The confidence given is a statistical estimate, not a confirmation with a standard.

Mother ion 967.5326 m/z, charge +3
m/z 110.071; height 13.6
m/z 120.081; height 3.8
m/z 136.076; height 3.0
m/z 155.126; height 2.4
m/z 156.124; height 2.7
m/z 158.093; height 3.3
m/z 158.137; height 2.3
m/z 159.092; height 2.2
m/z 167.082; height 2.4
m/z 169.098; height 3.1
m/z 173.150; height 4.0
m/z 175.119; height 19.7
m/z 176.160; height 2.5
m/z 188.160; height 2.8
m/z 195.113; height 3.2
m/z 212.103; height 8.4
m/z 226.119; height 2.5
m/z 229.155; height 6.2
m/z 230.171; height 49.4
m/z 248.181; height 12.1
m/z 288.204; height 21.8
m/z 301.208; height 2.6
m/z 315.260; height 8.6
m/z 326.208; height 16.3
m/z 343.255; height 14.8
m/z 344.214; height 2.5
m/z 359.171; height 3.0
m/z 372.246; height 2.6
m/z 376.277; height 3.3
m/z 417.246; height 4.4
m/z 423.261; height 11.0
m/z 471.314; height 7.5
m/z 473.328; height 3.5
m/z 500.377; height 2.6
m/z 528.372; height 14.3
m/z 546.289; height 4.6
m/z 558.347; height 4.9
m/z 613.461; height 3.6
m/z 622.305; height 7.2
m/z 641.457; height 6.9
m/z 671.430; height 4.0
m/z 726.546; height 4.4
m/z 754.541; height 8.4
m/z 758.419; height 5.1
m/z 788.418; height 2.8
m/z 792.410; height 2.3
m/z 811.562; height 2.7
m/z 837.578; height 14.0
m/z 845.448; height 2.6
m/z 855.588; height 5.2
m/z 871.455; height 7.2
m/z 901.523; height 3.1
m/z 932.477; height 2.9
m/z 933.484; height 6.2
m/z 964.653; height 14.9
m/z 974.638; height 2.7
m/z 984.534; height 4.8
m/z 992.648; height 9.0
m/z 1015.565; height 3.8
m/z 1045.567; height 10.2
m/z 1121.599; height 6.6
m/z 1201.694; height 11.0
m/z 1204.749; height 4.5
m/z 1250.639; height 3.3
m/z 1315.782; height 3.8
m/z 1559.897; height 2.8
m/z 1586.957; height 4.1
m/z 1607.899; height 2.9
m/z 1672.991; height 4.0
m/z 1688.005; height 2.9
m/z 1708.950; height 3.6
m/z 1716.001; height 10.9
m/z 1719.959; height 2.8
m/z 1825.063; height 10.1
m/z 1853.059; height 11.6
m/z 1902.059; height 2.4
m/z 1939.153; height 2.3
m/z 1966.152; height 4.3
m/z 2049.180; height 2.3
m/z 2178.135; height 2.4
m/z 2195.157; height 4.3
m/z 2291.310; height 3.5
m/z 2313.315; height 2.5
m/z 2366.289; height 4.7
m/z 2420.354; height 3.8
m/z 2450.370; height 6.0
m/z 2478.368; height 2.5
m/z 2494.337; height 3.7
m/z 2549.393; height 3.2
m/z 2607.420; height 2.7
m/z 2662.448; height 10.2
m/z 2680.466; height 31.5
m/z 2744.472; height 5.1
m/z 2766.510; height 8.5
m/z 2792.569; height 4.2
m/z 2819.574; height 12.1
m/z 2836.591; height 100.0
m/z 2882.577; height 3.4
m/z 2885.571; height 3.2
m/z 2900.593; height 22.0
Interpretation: [TMT6plex]-LQSLTENLTK[TMT6plex]EHLM[Oxidation]LEEELR 99%
Modifications: a TMT 6/10/11-plex tag on the N-terminus, a TMT 6/10/11-plex tag on K10 and oxidation on M14
Chemical formula: C120[13C]8H216N30[15N]2O41S
Precursor mass error: +1.0 ppm
Matched intensity: 38%
Backbone bonds with an ion: 15 of 19
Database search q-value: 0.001
Species: Homo sapiens
Order not fixed by the main ion series: T5-E6, L8-K10, L15-E16
Matched peaks: 230.171 tag ion; 2900.593 prec; 288.204 y2; 175.119 y1; 343.255 b1; 110.071 imm(H); 1853.059 b12; 1716.001 b11; 1825.063 a12; 315.260 a1; 471.314 b2; 871.455 y7-CH4SO; 1121.599 y9-CH4SO; 558.347 b3; 984.534 y8-CH4SO; 2366.289 y18-CH4SO; 546.289 y4; 417.246 y3; 1966.152 b13; 1586.957 b10; 671.430 b4; 1015.565 b7; 2420.354 b17-CH4SO; 2494.337 y19-CH4SO; 1708.950 y12-CH4SO; 2291.310 b16-CH4SO; 158.093 y1-NH3; 1250.639 y10-CH4SO; 2549.393 b18-CH4SO; 901.523 b6; 1688.005 a11; 1607.899 y11-CH4SO; 788.418 y6; 2049.180 b14-CH4SO

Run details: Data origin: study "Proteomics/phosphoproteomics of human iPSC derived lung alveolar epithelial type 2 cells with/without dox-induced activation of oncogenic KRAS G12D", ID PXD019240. Derived from Homo sapiens. Conditions of this sample: strain: iPSC line with NKX2-1 GFP and SFTPC tdTomato reporters; material: iPSC-derived alveolar epithelial type 2 cells; genotype: doxycycline-inducible KRAS G12D in AAVS1; extract: whole proteome; tmt mix: doxycycline vs vehicle. Digestion was done with trypsin. The instrument in this experiment was Q Exactive HF-X. Peaks come from MaxQuant's processed lists, in which most multiply charged fragments are given as 1+.